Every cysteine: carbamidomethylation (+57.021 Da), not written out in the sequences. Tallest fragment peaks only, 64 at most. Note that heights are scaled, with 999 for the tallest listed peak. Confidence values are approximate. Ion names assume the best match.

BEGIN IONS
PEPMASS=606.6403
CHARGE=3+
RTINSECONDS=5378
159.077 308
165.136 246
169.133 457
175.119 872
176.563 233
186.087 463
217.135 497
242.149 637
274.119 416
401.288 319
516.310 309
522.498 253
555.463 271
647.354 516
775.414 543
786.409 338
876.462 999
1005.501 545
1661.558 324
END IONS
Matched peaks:
  175.119 y_1+ +R
  401.288 y_3+ +IL
  516.310 y_4+ +D
  647.354 y_5+ +M
  775.414 y_6+ +Q
  876.462 y_7+ +T
  1005.501 y_8+ +E
  242.149 b_2+ +LQ
  159.077 int(AS)
  186.087 int(GQ)
Candidates, best first:
  LQASDGQIETQMDILR (confidence 0.99)
PTMs: none
Calculated mass: 1816.8989 Da
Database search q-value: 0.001
Protein match: Bifunctional glutamine synthetase adenylyltransferase/adenylyl-removing enzyme (glnE, Q1LPP6)
Species: Cupriavidus metallidurans
Precursor neutral mass: 1816.899 Da

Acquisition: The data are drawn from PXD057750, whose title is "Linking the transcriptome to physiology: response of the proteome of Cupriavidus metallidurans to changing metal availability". Organism: Cupriavidus metallidurans CH34. Experimental condition: medium: Tris-buffered mineral salt medium with sodium gluconate. Proteolysis was carried out with trypsin. The fragmentation method was HCD, and the measurements were made on Orbitrap Exploris 480.